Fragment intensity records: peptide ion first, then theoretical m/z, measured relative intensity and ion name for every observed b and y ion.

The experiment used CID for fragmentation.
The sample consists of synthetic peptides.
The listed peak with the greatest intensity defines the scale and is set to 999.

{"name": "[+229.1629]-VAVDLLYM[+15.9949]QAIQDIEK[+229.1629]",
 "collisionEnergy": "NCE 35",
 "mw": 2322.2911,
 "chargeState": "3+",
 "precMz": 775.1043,
 "peakList": [[329.239, 33, "b1"], [376.276, 433, "y1"], [431.248, 33, "y5++"], [487.790, 133, "y6++"], [499.344, 67, "b3"], [505.318, 999, "y2"], [587.337, 33, "y8++"], [614.371, 33, "b4"], [618.402, 300, "y3"], [660.855, 67, "y9++"], [727.455, 166, "b5"], [733.429, 732, "y4"], [742.387, 466, "y10++"], [798.929, 33, "y11++"], [840.539, 500, "b6"], [855.471, 33, "y12++"], [861.488, 599, "y5"], [974.572, 500, "y6"], [1003.603, 333, "b7"], [1045.609, 100, "y7"], [1150.638, 133, "b8"], [1173.668, 33, "y8"], [1278.697, 67, "b9"], [1349.734, 133, "b10"], [1462.818, 133, "b11"]]}

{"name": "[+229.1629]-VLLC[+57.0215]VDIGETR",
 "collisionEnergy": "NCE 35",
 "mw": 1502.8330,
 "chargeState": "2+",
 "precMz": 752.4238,
 "peakList": [[276.167, 190, "y2"], [329.239, 230, "b1"], [442.323, 210, "b2"], [462.231, 30, "y4"], [555.407, 150, "b3"], [575.315, 999, "y5"], [690.342, 50, "y6"], [715.437, 100, "b4"], [789.410, 40, "y7"], [814.506, 70, "b5"], [929.533, 959, "b6"], [949.441, 120, "y8"], [1042.617, 90, "b7"], [1062.525, 130, "y9"], [1099.638, 30, "b8"], [1175.609, 260, "y10"], [1228.681, 210, "b9"], [1329.729, 30, "b10"]]}

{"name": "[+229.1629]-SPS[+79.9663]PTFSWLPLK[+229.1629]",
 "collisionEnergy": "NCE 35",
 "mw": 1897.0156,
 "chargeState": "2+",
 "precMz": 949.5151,
 "peakList": [[317.202, 180, "b1"], [376.276, 220, "y1"], [414.255, 60, "b2"], [489.360, 40, "y2"], [581.253, 70, "b3"], [586.413, 869, "y3"], [659.392, 20, "y9++"], [678.306, 20, "b4"], [699.497, 240, "y4"], [742.891, 180, "y10++"], [779.354, 30, "b5"], [791.418, 70, "y11++"], [885.576, 250, "y5"], [926.422, 90, "b6"], [972.608, 260, "y6"], [1013.454, 10, "b7"], [1119.676, 120, "y7"], [1199.534, 20, "b8"], [1220.724, 20, "y8"], [1312.618, 210, "b9"], [1317.777, 999, "y9"], [1409.670, 10, "b10"], [1484.775, 150, "y10"], [1522.754, 50, "b11"], [1581.828, 120, "y11"]]}

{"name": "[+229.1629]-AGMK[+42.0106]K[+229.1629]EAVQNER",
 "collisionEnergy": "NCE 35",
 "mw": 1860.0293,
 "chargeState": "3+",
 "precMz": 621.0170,
 "peakList": [[175.119, 20, "y1"], [273.635, 40, "y4++"], [301.207, 70, "b1"], [304.162, 20, "y2"], [330.191, 20, "b4++"], [358.229, 40, "b2"], [418.204, 30, "y3"], [489.269, 50, "b3"], [508.820, 150, "b5++"], [546.263, 70, "y4"], [573.341, 609, "b6++"], [601.838, 80, "y8++"], [608.860, 340, "b7++"], [645.331, 100, "y5"], [658.394, 440, "b8++"], [659.375, 150, "b4"], [686.891, 100, "y9++"], [716.369, 240, "y6"], [722.423, 370, "b9++"], [752.411, 60, "y10++"], [779.445, 360, "b10++"], [780.922, 470, "y11++"], [843.966, 999, "b11++"], [845.411, 519, "y7"], [1016.633, 10, "b5"], [1216.712, 10, "b7"]]}

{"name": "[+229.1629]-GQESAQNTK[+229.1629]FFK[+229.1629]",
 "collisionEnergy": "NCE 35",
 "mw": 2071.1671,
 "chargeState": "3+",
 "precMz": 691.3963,
 "peakList": [[287.192, 43, "b1"], [376.276, 261, "y1"], [415.250, 65, "b2"], [514.339, 87, "y4++"], [523.344, 261, "y2"], [544.293, 261, "b3"], [564.863, 109, "y5++"], [621.884, 174, "y6++"], [631.325, 109, "b4"], [670.413, 999, "y3"], [685.913, 65, "y7++"], [702.362, 304, "b5"], [721.432, 130, "y8++"], [764.948, 304, "y9++"], [775.422, 326, "b10++"], [829.469, 152, "y10++"], [830.421, 130, "b6"], [848.957, 195, "b11++"], [893.499, 152, "y11++"], [944.464, 109, "b7"], [1027.670, 43, "y4"], [1045.511, 65, "b8"], [1128.718, 22, "y5"]]}

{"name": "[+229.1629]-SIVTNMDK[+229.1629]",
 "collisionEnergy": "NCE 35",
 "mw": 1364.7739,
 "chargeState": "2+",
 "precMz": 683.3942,
 "peakList": [[317.202, 190, "b1"], [368.697, 10, "y4++"], [376.276, 839, "y1"], [430.286, 290, "b2"], [491.303, 120, "y2"], [529.355, 360, "b3"], [622.343, 130, "y3"], [630.402, 150, "b4"], [736.386, 160, "y4"], [744.445, 120, "b5"], [837.434, 470, "y5"], [875.486, 150, "b6"], [936.502, 330, "y6"], [990.513, 999, "b7"], [1049.586, 170, "y7"]]}

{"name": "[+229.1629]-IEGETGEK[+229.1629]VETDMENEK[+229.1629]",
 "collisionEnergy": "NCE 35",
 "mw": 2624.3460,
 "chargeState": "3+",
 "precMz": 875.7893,
 "peakList": [[343.254, 207, "b1"], [376.276, 448, "y1"], [472.297, 379, "b2"], [497.739, 34, "y6++"], [505.318, 379, "y2"], [529.318, 69, "b3"], [548.263, 34, "y7++"], [612.784, 138, "y8++"], [619.361, 482, "y3"], [651.869, 482, "b8++"], [658.361, 482, "b4"], [662.319, 69, "y9++"], [701.403, 930, "b9++"], [748.404, 276, "y4"], [759.409, 413, "b5"], [765.924, 999, "b10++"], [816.430, 448, "b6"], [840.948, 586, "y10++"], [879.444, 276, "y5"], [905.469, 34, "y11++"], [933.980, 172, "y12++"], [939.482, 207, "b13++"], [945.473, 344, "b7"], [984.503, 344, "y13++"], [994.471, 207, "y6"], [1004.003, 379, "b14++"], [1049.025, 34, "y14++"], [1061.025, 138, "b15++"], [1077.536, 723, "y15++"], [1095.519, 379, "y7"], [1125.546, 517, "b16++"], [1142.057, 689, "y16++"], [1224.562, 276, "y8"], [1302.731, 34, "b8"], [1323.630, 138, "y9"], [1530.842, 69, "b10"], [1746.916, 34, "b12"]]}

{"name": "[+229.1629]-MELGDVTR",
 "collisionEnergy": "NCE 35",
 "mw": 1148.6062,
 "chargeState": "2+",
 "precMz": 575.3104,
 "peakList": [[175.119, 65, "y1"], [276.167, 11, "y2"], [361.211, 65, "b1"], [375.235, 684, "y3"], [490.253, 206, "b2"], [547.283, 43, "y5"], [603.337, 65, "b3"], [660.359, 206, "b4"], [775.386, 999, "b5"], [789.410, 98, "y7"], [874.454, 152, "b6"], [975.502, 87, "b7"]]}

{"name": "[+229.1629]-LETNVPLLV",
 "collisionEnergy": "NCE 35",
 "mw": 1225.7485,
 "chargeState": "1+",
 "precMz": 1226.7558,
 "peakList": [[441.307, 10, "y4"], [472.297, 90, "b2"], [573.345, 80, "b3"], [687.387, 699, "b4"], [786.456, 999, "b5"], [883.509, 50, "b6"], [996.593, 280, "b7"], [1109.677, 569, "b8"]]}

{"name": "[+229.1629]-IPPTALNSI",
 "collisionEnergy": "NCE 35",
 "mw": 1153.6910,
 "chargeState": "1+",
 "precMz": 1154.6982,
 "peakList": [[343.254, 10, "b1"], [638.407, 10, "b4"], [709.445, 30, "b5"], [715.398, 20, "y7"], [812.451, 999, "y8"], [822.529, 40, "b6"], [936.572, 50, "b7"], [1023.604, 40, "b8"]]}

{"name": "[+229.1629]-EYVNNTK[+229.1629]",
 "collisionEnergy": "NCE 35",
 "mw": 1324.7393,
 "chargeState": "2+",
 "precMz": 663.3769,
 "peakList": [[359.213, 789, "b1"], [376.276, 390, "y1"], [402.742, 10, "y5++"], [477.323, 370, "y2"], [484.274, 10, "y6++"], [522.276, 839, "b2"], [591.366, 370, "y3"], [621.345, 649, "b3"], [705.409, 999, "y4"], [735.387, 340, "b4"], [804.478, 659, "y5"], [849.430, 320, "b5"], [950.478, 280, "b6"], [967.541, 939, "y6"]]}